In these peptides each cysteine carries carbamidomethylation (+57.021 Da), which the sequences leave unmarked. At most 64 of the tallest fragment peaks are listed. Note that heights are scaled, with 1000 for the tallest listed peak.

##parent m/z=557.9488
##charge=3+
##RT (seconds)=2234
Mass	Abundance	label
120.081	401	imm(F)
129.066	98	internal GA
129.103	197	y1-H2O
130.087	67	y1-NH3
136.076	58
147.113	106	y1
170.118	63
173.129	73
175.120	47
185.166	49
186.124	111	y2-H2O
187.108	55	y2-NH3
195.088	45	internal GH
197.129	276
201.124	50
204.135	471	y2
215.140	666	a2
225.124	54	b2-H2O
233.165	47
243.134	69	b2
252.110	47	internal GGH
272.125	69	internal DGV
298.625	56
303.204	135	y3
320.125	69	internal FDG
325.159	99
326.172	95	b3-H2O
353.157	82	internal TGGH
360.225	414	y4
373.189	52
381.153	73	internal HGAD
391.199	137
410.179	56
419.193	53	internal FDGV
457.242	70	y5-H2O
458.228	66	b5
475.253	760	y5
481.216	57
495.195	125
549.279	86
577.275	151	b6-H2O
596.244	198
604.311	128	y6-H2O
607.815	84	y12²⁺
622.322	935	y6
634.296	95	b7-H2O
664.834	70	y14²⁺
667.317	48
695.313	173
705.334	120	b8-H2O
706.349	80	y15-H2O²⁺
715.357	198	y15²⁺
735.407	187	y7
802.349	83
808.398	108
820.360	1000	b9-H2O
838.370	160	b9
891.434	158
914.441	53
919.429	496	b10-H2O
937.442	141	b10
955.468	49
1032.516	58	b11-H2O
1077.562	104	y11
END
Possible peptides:
#1 EITGGHGADVIFDGVGK | 99%
PTMs: none; Chemical formula: C73H114N20O25; Precursor error: -1.1 ppm; Share of listed intensity explained: 79%; Backbone bonds with an ion: 12 of 16; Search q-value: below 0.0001; Residues whose order the peaks leave open: E1-I2, G7-D9

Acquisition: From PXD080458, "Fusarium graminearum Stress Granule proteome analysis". Organism(s): Fusarium graminearum. Conditions of this sample: extract: stress granule-enriched fraction. Protein cleavage by trypsin. Acquired on Q Exactive.